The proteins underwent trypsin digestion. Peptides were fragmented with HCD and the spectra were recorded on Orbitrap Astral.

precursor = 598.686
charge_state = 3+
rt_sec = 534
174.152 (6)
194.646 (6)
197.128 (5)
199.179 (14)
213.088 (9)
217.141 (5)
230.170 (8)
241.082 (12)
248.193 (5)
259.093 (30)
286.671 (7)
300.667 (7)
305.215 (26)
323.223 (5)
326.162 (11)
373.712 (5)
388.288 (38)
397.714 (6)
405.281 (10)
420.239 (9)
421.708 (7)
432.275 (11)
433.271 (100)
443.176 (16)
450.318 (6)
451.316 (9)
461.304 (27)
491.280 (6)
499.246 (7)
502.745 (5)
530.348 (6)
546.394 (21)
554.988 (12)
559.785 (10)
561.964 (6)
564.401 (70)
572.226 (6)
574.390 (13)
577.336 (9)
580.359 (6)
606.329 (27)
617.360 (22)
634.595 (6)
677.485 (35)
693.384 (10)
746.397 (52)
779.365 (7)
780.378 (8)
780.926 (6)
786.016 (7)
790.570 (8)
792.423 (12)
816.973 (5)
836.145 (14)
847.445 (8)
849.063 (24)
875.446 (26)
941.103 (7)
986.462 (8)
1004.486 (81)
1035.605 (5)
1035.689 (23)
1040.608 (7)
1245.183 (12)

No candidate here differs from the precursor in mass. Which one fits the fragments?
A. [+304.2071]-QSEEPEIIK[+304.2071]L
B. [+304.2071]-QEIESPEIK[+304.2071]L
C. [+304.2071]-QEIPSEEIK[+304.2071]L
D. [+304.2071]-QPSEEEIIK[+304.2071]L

D. How many b and y ions does each candidate match? 6 for A, 3 for B, 3 for C and 8 for D.

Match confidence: 0.99
Peak assignments:
  433.271 b(1)
  1004.486 b(6)
  564.401 y(2)
  746.397 b(4)
  677.485 y(3)
  259.093 internal-EE
  305.215 tag ion
  875.446 b(5)
  617.360 b(3)
  546.394 y(2)-H2O
  443.176 internal-PSEE
  241.082 internal-EE-H2O
  405.281 a(1)
  847.445 a(5)
  986.462 b(6)-H2O
  790.570 y(4)